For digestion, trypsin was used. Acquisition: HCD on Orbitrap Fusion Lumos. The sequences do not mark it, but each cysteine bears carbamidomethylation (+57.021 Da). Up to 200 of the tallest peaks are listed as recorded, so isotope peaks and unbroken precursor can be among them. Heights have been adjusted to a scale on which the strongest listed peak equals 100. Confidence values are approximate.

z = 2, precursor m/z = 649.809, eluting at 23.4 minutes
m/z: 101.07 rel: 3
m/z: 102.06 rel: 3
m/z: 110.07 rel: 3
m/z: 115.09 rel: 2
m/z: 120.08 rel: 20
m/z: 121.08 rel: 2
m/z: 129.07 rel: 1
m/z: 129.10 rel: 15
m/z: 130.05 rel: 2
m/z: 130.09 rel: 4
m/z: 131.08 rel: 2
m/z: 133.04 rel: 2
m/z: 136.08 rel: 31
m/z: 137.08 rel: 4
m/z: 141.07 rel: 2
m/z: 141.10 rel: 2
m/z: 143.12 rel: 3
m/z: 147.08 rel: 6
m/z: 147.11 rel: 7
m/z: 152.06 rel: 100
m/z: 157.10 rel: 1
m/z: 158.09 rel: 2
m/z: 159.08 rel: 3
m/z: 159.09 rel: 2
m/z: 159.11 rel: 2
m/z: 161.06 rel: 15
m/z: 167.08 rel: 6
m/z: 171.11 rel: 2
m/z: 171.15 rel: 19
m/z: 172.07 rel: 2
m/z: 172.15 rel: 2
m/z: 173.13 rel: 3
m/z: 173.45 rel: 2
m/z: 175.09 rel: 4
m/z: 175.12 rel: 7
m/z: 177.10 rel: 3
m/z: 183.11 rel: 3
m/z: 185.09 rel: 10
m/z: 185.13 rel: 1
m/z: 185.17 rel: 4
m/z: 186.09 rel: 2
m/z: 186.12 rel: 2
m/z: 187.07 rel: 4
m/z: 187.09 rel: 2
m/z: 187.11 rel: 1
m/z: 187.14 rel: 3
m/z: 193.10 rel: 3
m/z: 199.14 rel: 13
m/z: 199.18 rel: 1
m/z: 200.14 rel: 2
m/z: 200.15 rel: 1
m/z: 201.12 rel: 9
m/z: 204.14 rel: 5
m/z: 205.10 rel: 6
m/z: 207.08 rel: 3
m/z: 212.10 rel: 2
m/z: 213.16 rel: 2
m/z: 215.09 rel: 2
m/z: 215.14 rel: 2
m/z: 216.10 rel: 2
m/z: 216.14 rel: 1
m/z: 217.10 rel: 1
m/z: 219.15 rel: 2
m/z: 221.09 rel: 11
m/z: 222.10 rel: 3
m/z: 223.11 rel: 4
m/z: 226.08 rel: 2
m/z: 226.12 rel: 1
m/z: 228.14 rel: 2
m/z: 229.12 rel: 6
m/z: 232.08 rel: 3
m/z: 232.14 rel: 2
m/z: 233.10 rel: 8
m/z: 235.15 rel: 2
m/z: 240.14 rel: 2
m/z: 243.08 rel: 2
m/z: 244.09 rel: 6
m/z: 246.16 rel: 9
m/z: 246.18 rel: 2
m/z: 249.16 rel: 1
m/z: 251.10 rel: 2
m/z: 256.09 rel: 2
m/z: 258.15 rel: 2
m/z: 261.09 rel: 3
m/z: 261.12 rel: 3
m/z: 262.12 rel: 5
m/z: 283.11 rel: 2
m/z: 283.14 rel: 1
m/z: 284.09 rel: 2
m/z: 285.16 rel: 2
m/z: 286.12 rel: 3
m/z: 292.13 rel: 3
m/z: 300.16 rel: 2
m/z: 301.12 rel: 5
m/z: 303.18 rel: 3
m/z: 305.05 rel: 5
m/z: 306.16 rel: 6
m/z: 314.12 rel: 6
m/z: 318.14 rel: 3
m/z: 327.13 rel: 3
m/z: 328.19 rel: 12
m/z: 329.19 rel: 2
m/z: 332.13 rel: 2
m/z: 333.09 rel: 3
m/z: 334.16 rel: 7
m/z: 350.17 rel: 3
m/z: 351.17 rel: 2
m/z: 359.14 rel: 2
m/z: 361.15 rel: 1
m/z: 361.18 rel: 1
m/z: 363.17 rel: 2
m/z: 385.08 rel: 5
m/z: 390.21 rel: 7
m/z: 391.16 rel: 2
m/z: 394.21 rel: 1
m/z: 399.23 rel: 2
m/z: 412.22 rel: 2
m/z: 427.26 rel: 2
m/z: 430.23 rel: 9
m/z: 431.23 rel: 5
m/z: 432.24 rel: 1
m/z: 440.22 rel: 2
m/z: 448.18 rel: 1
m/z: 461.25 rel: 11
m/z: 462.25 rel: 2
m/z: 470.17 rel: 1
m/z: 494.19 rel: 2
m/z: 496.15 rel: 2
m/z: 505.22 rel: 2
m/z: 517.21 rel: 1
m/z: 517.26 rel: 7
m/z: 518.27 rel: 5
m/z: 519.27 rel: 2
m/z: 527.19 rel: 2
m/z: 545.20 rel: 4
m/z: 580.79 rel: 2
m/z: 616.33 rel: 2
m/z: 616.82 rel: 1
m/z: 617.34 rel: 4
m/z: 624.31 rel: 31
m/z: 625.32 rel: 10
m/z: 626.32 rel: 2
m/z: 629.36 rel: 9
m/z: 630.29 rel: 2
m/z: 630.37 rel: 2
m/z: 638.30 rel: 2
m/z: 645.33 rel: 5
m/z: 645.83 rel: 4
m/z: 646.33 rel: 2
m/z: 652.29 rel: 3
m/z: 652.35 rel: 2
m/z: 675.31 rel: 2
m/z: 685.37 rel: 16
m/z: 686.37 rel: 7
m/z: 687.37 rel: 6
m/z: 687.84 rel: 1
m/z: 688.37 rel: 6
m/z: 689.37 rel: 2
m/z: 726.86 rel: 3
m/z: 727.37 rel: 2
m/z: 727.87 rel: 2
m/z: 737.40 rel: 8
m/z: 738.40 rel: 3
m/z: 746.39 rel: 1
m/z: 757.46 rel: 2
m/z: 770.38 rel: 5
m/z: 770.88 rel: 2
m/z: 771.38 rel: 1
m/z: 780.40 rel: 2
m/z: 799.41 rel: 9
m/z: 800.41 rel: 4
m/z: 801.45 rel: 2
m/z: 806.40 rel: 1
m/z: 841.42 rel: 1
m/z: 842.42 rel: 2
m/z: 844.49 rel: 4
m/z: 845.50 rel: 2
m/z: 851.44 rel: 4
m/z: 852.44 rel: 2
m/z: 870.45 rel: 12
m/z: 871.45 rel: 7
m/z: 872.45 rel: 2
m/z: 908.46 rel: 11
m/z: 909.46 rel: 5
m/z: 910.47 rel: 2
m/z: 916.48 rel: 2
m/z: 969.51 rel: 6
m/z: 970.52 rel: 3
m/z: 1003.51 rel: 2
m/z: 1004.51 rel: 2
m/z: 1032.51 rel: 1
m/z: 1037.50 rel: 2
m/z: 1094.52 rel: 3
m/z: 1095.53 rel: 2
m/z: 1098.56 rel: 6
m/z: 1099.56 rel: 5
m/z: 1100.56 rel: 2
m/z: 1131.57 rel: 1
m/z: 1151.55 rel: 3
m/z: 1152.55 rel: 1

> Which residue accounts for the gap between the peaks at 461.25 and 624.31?
The spacing of 163.06 matches tyrosine (Y), whose residue mass is 163.06.

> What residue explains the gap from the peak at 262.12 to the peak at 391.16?
The separation is 129.04, consistent with glutamate (E) at residue mass 129.04.

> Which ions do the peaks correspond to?
mz,ion
102.06,imm E
120.08,imm F
121.08,imm F isotope
136.08,imm Y
137.08,imm Y isotope
158.09,y1-NH3
175.12,y1
177.10,a2
187.09,b2-H2O
205.10,b2
216.10,int. SAG
226.08,int. GGE-H2O
232.14,y2
244.09,int. GGE
262.12,b3
283.11,int. EGN-H2O
285.16,int. GNI
301.12,int. EGN
303.18,y3
363.17,a4
390.21,y4
391.16,b4
448.18,b5
461.25,y5
462.25,y5 isotope
545.20,b6-NH3
624.31,y6
625.32,y6 isotope
626.32,y6 2nd isotope
675.31,b7
737.40,y7
738.40,y7 isotope
851.44,y8
852.44,y8 isotope
908.46,y9
909.46,y9 isotope
910.47,y9 2nd isotope
1037.50,y10
1094.52,y11
1095.53,y11 isotope
1151.55,y12
1152.55,y12 isotope

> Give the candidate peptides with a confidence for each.
FGGEGNIYASAGR (prob. 0.99)

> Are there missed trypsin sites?
None.

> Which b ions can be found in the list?
b2, b3, b4, b5 and b7.